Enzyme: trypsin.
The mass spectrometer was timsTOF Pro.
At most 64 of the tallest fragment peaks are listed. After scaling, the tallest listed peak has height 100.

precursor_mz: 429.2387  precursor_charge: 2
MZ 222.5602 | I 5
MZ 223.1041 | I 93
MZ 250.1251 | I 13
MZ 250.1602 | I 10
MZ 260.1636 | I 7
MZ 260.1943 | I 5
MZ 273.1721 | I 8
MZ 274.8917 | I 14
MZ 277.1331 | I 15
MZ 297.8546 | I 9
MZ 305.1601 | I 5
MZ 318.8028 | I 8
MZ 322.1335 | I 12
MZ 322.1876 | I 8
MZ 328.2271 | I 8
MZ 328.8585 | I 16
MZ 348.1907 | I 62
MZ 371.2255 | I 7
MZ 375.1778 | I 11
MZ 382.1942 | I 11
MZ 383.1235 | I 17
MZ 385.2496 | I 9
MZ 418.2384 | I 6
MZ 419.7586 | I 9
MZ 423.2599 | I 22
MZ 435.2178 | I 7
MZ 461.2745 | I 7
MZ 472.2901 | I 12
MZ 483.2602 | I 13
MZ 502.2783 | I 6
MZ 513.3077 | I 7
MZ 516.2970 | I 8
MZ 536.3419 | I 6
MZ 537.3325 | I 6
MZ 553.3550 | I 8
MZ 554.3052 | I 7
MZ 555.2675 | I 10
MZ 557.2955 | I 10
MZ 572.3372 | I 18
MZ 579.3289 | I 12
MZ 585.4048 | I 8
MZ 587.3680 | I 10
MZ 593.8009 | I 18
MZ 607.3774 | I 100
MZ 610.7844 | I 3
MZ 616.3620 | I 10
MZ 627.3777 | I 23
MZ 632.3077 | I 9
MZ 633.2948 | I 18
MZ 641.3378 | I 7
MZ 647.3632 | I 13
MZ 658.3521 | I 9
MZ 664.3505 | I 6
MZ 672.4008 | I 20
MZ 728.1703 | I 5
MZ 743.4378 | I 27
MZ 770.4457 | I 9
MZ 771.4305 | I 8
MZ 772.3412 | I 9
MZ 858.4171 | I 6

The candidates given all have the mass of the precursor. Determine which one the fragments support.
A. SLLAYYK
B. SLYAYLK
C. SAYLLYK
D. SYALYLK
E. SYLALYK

D, sequence SYALYLK.

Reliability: high, 98%
Explained peaks:
- a2, 223.1041
- y4-NH3++, 260.1636
- y2, 260.1943
- b3, 322.1335
- internal YAL, 348.1907
- y3, 423.2599
- b4, 435.2178
- internal ALYL, 461.2745
- y4, 536.3419
- y5, 607.3774
- y6, 770.4457